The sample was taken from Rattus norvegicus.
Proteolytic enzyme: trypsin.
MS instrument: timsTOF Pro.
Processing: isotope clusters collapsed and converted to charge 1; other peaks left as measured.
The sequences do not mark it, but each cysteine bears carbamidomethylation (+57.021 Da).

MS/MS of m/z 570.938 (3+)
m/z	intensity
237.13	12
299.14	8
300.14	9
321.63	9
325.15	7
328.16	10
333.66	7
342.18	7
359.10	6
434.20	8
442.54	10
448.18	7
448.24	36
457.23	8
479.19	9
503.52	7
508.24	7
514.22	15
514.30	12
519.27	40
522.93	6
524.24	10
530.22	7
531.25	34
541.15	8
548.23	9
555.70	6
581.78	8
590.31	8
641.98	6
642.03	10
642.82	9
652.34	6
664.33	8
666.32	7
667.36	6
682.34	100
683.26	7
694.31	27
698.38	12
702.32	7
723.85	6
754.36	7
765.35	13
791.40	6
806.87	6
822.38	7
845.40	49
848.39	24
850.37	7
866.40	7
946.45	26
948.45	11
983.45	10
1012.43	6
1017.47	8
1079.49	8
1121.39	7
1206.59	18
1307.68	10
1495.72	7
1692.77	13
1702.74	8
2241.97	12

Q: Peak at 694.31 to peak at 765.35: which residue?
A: The difference is 71.04, which corresponds to alanine (A), residue mass 71.04.

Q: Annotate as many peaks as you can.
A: 448.24 is y4+, 519.27 is y5+, 682.34 is y6+, 845.40 is y7+, 946.45 is y8+, 531.25 is b5+, 694.31 is b6+, 765.35 is b7+, 866.40 is b8+, 664.33 is y6-H2O+, 581.78 is y10-H2O++, 514.22 is b5-NH3+, 848.39 is b8-H2O+, 1012.43 is b9-NH3+, 666.32 is a6+, 479.19 is int. SNNY

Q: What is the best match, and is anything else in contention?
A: SKSNNYATYYADSVK
P(correct): 99%

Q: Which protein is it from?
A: Ig-like domain-containing protein (A0ABK0M682), residues 53 to 67.

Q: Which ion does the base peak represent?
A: The annotation at m/z 682.34 is y6+, which stands for the last 6 residues (YADSVK), charge 1+.